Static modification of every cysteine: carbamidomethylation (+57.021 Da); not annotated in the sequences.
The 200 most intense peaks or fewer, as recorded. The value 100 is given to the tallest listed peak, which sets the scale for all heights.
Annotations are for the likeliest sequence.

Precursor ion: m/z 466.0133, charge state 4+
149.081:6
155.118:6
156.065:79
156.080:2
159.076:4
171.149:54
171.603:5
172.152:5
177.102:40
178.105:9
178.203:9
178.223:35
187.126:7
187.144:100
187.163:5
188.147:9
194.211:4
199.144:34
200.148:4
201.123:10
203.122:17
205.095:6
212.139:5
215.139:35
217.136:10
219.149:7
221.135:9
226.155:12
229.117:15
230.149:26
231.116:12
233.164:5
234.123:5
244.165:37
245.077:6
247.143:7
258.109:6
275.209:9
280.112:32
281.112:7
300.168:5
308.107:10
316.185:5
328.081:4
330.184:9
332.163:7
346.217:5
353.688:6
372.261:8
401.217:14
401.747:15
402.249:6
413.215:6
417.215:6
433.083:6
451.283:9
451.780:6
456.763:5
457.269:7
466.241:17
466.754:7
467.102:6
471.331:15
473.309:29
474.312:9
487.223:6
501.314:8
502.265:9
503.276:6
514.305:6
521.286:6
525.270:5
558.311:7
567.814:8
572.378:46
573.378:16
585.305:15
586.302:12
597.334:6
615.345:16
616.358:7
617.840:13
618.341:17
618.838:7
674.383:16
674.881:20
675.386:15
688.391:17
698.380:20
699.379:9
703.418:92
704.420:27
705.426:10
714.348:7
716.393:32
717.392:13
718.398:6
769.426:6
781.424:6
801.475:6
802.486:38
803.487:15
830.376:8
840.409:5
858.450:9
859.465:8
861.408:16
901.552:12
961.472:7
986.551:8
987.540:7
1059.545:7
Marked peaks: 244.165 = y_2 | 372.261 = y_3 | 473.309 = y_4 | 572.378 = y_5 | 703.418 = y_6 | 802.486 = y_7 | 401.747 = y_7++ | 901.552 = y_8 | 451.283 = y_8++ | 229.117 = b_2 | 714.348 = b_5 | 861.408 = b_6 | 1059.545 = b_8 | 226.155 = y_2-H2O | 201.123 = a_2 | 330.184 = internal VVM | 332.163 = internal MVT | 402.249 = y_7++ M+1 | 474.312 = y_4 M+1 | 573.378 = y_5 M+1 | 704.420 = y_6 M+1 | 705.426 = y_6 M+2 | 803.487 = y_7 M+1
Best match: IDEK(gg)NFVVVMVTKPK
Confidence: 0.99
PTMs: a diglycine remnant of ubiquitin on K4
Elemental formula: C84H141N21O24S
Monoisotopic mass: 1860.0179 Da
Precursor mass error: +3.3 ppm
Share of listed intensity explained: 29%
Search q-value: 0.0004

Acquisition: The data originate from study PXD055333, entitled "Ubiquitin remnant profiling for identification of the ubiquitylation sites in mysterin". The material is from Homo sapiens. Sample conditions: strain: HEK293T; material: cells; genotype: mysterin wild type overexpression; extract: K-ε-GG ubiquitin remnant peptide enrichment. Enzyme used for proteolysis: trypsin. Instrument: Orbitrap Fusion Lumos, HCD.